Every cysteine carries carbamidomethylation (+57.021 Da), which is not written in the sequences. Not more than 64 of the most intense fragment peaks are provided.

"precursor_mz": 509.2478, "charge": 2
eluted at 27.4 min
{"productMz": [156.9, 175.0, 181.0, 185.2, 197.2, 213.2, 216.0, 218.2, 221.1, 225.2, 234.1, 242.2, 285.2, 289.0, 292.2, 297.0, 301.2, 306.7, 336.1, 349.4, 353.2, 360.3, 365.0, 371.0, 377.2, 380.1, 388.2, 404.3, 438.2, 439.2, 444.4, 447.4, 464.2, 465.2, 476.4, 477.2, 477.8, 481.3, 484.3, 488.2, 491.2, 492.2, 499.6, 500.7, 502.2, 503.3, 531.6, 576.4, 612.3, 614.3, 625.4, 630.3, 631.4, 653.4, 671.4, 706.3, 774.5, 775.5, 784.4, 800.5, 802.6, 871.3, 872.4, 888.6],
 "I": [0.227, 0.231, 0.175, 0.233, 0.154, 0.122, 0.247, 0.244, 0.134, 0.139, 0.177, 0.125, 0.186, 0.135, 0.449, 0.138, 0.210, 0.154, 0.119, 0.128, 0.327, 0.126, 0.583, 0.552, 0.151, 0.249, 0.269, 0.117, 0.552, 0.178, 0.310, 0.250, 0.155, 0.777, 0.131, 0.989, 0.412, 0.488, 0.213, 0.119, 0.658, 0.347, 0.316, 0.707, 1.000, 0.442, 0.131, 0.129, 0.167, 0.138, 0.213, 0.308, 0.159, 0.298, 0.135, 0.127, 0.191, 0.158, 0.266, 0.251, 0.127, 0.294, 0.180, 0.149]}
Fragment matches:
* 197.2 = a2
* 218.2 = y2
* 225.2 = b2
* 360.3 = a3
* 365.0 = y3
* 388.2 = b3
* 502.2 = y4
* 503.3 = y4 iso1
* 630.3 = y5
* 631.4 = y5 iso1
* 653.4 = b5
* 800.5 = b6
* 871.3 = b7
* 872.4 = b7 iso1
Possible sequences:
- [Gln->pyro-Glu]-QLYQHM[Oxidation]AK [99%]
PTMs: cyclisation to pyroglutamate on the N-terminus and oxidation on M6; Chemical formula: C45H68N12O13S; Theoretical neutral mass: 1016.4750 Da; Error: +6.0 ppm; Explained intensity: 25%; Cleavages seen: 6 of 7; From protein: Z-ring associated protein G (zapG, P0ADW5); Protein positions: 72-79; Organism: Escherichia coli; Measured neutral mass: 1016.481 Da

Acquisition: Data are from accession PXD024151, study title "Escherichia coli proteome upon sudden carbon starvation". Material from Escherichia coli was analysed. The sample: material: cells. The protein sample was treated with trypsin for digestion. Data were collected with CID fragmentation on LTQ Orbitrap Elite. Low-resolution MS/MS; allow 0.5 m/z on fragment masses.